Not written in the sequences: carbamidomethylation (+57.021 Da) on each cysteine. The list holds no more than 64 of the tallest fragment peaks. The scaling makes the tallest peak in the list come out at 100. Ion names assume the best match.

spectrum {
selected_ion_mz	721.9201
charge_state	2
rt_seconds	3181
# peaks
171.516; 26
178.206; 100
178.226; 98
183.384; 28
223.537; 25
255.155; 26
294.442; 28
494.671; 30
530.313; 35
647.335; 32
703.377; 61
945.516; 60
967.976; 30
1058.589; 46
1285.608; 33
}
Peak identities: 703.377 y_7, 945.516 y_8, 1058.589 y_9
Best candidate: TVALIK[GG]SAAVAER
P(correct): 90%
Molecular formula: C62H111N19O20
Calculated monoisotopic mass: 1441.8253 Da
Mass error: +0.3 ppm
Cleavages seen: 3 of 12
Source protein: E3 ubiquitin-protein ligase TRIM47 (TRIM47, Q96LD4)
Taxon: Homo sapiens

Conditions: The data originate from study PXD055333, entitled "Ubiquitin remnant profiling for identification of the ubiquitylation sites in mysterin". Species sampled: Homo sapiens. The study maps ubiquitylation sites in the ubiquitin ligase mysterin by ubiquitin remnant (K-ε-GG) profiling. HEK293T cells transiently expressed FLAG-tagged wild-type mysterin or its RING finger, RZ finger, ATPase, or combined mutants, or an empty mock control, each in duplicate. Sample conditions: strain: HEK293T; material: cells; genotype: mysterin ATPase mutant (K2426A/K2775A) overexpression; extract: K-ε-GG ubiquitin remnant peptide enrichment. Proteolytic enzyme: trypsin. Fragmentation by HCD; spectra measured on Orbitrap Fusion Lumos.